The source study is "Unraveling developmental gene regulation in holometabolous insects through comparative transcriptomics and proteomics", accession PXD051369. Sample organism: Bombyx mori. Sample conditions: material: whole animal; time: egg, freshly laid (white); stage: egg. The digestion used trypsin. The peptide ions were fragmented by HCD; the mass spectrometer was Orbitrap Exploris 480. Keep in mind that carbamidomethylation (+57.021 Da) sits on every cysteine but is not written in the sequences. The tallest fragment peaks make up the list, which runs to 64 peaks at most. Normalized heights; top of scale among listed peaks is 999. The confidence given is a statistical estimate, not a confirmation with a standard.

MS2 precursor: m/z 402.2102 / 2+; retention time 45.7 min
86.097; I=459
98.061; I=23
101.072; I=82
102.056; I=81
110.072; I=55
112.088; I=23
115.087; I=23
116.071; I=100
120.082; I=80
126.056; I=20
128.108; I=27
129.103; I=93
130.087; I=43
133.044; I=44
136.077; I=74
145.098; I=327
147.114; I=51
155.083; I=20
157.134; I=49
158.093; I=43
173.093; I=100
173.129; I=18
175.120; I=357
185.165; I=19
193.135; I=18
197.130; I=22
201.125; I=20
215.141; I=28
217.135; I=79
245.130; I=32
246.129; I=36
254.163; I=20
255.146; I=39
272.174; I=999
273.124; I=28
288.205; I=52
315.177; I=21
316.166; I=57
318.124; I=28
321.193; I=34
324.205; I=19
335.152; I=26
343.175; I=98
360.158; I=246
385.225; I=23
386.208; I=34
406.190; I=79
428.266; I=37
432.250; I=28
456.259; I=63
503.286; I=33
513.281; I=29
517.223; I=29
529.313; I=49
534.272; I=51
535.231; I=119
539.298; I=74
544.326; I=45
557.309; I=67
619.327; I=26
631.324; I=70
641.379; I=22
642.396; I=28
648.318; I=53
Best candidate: TAPFDPR 85%
Mods: none; Monoisotopic mass: 802.3974 Da; Error: +10.6 ppm; Explained intensity: 52%; Cleavages seen: 4 of 6; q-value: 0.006; From protein: Cytochrome c oxidase subunit (101739128, A0A8R2AN01); Residues: 13-19; Measured neutral mass: 802.406 Da; Residues whose order the peaks leave open: T1-A2, F4-D5
Peaks accounted for:
272.174 → y2
175.120 → y1
145.098 → a2
360.158 → internal PFD
173.093 → b2
343.175 → y6-17(2+)
120.082 → imm F
217.135 → internal PF-28
631.324 → y5
316.166 → y5(2+)
534.272 → y4
158.093 → y1-17
255.146 → y2-17
245.130 → internal PF
112.088 → imm R-17
254.163 → y2-18
155.083 → b2-18